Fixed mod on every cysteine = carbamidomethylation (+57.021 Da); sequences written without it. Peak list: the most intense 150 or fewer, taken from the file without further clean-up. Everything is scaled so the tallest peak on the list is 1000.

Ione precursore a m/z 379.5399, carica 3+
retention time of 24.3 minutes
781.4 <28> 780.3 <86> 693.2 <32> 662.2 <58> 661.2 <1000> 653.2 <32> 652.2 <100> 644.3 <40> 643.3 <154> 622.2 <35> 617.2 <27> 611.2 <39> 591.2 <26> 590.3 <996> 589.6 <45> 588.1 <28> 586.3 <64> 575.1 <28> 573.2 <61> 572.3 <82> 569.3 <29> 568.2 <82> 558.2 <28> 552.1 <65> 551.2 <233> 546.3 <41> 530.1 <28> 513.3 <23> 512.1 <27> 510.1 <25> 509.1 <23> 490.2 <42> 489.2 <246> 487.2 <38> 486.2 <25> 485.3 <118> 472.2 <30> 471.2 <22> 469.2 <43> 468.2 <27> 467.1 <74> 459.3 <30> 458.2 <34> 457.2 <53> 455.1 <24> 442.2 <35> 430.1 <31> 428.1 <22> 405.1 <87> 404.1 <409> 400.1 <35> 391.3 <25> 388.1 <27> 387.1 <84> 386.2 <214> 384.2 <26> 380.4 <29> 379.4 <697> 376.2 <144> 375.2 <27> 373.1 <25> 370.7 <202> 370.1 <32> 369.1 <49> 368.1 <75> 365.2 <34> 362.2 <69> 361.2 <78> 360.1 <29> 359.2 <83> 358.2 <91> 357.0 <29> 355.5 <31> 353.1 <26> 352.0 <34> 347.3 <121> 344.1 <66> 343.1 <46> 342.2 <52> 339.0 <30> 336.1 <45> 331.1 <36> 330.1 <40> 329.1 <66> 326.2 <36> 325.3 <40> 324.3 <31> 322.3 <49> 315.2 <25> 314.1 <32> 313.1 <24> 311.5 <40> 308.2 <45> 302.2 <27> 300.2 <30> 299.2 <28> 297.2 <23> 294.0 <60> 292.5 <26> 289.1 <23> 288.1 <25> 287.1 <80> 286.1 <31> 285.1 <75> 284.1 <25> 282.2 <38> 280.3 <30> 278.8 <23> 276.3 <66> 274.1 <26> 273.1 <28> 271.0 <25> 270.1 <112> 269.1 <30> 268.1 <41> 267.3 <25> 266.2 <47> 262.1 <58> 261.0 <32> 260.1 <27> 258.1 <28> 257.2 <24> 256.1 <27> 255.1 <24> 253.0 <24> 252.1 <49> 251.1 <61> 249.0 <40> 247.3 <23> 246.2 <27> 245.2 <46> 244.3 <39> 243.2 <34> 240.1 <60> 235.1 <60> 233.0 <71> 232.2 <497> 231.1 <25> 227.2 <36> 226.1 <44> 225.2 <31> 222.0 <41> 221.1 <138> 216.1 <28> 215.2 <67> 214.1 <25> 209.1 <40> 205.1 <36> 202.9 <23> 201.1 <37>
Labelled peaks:
  232.2 y2
  347.3 y3
  404.1 y4
  551.2 y5
  652.2 y6
  376.2 y7(2+)
  287.1 b3
  386.2 b4
  485.3 b5
  586.3 b6
  270.1 b3-17
  358.2 a4 or b7-18(2+)
  405.1 y4 M+1
  486.2 b5 M+1
  552.1 y5 M+1
  653.2 y6 M+1
ID: KGTVVTFGDGR [99%]
Modified residues: none
Formula: C49H81N15O16
Calculated monoisotopic mass: 1135.5986 Da
Precursor error: -0.6 ppm
Share of listed intensity explained: 22%
Bond coverage: 7 of 10
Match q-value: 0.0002
Stretches of unproven order: K1-T3, G10-R11

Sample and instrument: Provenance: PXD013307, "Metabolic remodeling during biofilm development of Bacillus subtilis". Derived from Bacillus subtilis subsp. subtilis NCIB 3610 = ATCC 6051 = DSM 10. Experimental condition: strain: NCIB 3610; material: pellicle biofilm cells; time: 32 h. Enzymatic digestion was performed using trypsin. Fragmented by HCD. Low-resolution MS/MS; allow 0.5 m/z on fragment masses.